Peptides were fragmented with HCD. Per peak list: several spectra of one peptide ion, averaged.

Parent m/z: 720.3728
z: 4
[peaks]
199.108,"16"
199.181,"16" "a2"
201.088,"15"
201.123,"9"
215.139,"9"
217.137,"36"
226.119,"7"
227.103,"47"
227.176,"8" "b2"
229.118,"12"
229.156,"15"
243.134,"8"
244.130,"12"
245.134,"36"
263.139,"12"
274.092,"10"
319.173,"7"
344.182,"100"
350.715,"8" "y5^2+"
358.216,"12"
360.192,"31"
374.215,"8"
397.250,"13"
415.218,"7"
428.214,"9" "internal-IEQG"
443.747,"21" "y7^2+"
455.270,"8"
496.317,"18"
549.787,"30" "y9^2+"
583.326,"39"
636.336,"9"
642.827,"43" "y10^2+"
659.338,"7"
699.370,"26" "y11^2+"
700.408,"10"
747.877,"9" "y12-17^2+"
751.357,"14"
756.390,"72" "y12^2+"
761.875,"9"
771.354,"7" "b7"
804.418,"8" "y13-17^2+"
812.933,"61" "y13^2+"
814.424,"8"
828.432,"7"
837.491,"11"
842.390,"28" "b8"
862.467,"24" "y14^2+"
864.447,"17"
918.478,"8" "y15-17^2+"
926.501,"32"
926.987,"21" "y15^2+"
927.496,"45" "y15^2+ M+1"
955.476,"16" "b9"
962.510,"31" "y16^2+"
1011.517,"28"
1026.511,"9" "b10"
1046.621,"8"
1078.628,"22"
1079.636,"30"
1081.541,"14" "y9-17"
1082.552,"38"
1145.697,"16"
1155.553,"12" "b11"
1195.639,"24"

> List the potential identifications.
LIEQGDDAIAEVLNLWPDADRQQLR
Confidence: 0.99

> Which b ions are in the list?
b2, b7, b8, b9, b10 and b11.

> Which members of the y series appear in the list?
y5, y7, y9, y10, y11, y12, y13, y14, y15 and y16.

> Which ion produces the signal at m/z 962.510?
The identity of the m/z 962.510 peak is y16^2+: the last 16 residues (AEVLNLWPDADRQQLR), charge 2+.